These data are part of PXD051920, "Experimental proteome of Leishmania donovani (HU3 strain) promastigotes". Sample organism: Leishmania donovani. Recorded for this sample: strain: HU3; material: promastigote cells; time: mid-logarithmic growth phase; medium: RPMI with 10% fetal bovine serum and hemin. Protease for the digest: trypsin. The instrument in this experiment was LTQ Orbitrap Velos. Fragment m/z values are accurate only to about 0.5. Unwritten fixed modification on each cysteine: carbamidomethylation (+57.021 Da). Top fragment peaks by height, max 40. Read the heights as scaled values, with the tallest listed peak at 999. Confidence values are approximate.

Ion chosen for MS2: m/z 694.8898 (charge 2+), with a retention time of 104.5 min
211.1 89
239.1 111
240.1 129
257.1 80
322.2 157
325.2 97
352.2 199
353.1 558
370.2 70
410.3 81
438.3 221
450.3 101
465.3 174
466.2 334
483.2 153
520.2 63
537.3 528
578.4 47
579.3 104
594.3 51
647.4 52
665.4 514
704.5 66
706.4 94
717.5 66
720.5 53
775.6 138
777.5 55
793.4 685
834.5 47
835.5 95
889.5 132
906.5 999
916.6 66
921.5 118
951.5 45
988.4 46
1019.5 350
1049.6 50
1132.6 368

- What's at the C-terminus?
  Arginine (R)

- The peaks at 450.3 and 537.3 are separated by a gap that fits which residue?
  Between the peaks lies a gap of 87.0, matching serine (S), for which the residue mass is 87.0.

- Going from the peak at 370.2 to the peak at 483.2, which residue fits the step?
  Peak-to-peak difference 113.0; matches leucine or isoleucine (L/I), residue mass 113.1.

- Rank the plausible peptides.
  {"QQLILQQSQFR": "firm, 99%"}

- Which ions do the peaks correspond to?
  y2 (322.2) | y3 (450.3) | y4 (537.3) | y5 (665.4) | y6 (793.4) | y7 (906.5) | y8 (1019.5) | y9 (1132.6) | b2 (257.1) | b3 (370.2) | b4 (483.2) | y4-17 (520.2) | y5-18 (647.4) | y7-17 (889.5) | b2-18 (239.1) | b2-17 (240.1) | b3-18 (352.2) | b3-17 (353.1) | b4-18 (465.3) | b4-17 (466.2) | b5-18 (578.4) | b5-17 (579.3) | b6-18 (706.4) | b7-18 (834.5) | b7-17 (835.5) | b8-18 (921.5) | b9-18 (1049.6)

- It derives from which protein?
  Hypothetical_protein_conserved (LDBPK_110820, A0A3S7WRM1), residues 139 to 149.

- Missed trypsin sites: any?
  Count: 0.

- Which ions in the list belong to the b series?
  b2, b3 and b4.